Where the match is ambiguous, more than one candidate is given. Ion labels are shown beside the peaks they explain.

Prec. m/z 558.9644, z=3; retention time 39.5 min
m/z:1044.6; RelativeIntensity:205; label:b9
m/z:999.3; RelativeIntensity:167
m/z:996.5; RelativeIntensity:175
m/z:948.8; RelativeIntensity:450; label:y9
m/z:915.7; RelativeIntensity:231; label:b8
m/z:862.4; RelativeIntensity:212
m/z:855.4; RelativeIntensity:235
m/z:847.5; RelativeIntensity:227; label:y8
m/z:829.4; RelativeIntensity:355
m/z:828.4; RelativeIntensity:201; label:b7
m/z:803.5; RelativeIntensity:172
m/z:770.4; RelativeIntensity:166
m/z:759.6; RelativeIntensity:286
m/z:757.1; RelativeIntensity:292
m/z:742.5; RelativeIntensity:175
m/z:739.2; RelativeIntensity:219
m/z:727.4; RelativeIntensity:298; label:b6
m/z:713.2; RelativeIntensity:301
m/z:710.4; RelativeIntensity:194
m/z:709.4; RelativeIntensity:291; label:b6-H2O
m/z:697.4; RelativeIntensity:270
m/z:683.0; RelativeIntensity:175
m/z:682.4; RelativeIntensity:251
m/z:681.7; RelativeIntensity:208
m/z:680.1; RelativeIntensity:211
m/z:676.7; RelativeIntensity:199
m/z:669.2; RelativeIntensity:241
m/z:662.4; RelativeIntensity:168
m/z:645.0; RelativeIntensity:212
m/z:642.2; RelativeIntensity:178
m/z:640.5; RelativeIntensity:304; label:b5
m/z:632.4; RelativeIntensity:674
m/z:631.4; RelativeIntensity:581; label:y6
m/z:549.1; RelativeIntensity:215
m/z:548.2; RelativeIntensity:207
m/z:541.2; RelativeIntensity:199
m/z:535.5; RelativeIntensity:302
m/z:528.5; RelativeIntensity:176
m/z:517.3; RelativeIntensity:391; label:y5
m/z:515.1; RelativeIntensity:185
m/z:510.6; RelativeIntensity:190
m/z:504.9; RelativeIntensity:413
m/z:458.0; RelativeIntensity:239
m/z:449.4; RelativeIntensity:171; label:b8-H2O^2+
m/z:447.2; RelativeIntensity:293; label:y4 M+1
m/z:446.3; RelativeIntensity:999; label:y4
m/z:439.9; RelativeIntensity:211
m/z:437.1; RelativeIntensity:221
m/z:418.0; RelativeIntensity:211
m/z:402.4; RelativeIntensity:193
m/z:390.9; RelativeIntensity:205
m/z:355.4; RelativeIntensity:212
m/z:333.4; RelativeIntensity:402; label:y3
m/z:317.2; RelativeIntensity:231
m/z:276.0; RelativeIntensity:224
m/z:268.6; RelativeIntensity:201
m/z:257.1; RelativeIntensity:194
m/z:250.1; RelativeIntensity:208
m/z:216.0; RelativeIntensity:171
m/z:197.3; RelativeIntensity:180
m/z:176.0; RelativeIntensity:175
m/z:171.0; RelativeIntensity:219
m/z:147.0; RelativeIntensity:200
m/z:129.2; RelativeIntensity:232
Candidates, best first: {"LREQLSTSENALTGR": "99%"}
Modifications: none | Formula: C68H119N23O26 | Matched intensity: 31% | Cleavages seen: 8 of 14 | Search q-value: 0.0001 | Species: Homo sapiens

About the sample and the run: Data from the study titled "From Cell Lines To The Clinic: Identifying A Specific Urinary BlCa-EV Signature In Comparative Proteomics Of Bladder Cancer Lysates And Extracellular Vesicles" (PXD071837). The sample derives from Homo sapiens. Proteolysis was carried out with trypsin. Acquisition: HCD on Orbitrap Eclipse. Expect fragment mass errors of up to 0.5 m/z.